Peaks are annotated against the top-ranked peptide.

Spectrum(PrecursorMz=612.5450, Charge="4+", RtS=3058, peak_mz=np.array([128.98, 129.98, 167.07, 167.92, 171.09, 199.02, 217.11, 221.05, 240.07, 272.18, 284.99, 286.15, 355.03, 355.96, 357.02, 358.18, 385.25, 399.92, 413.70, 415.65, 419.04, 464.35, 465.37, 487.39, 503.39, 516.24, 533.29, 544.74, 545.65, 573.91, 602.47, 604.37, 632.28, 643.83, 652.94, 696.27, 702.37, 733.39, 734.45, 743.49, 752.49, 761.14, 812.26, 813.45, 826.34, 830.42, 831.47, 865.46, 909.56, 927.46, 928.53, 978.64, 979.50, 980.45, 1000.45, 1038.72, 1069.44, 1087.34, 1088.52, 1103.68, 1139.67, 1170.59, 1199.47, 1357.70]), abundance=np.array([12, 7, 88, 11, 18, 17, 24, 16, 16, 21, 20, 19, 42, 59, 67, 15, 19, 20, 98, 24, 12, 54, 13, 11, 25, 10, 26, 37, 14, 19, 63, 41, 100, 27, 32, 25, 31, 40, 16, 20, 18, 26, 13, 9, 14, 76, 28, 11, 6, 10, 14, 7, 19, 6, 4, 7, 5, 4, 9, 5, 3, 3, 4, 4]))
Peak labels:
b5 or y5	632.28
b6++	413.70
y7	830.42
b9++	602.47
y8++	464.35
y6	733.39
b8++	544.74
b10++	652.94
y7 isotope	831.47
b10-H2O++	643.83
b12++	761.14
b4	533.29
b11++	696.27
y4	503.39
y11+++ or y7++	415.65
y3-NH3	385.25
y6 isotope	734.45
b6	826.34
y1-H2O	128.98
b7++	487.39
y8	927.46
b4-NH3	516.24
b8	1088.52
y8-H2O	909.56
Putative IDs:
1. NRDFVH[Carbamidomethyl]FDDTSEPPTETVRK (confidence 65%)
2. [Carbamidomethyl]-NRDFVHFDDTSEPPTETVRK (confidence 5%)
The fragments leave the site open.
Observed mass: 2446.151 Da

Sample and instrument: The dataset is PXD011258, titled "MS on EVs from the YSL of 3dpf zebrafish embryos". The specimen is from Danio rerio. For digestion, trypsin was used. Data were collected with HCD fragmentation on LTQ Orbitrap. Expect fragment mass errors of up to 0.5 m/z.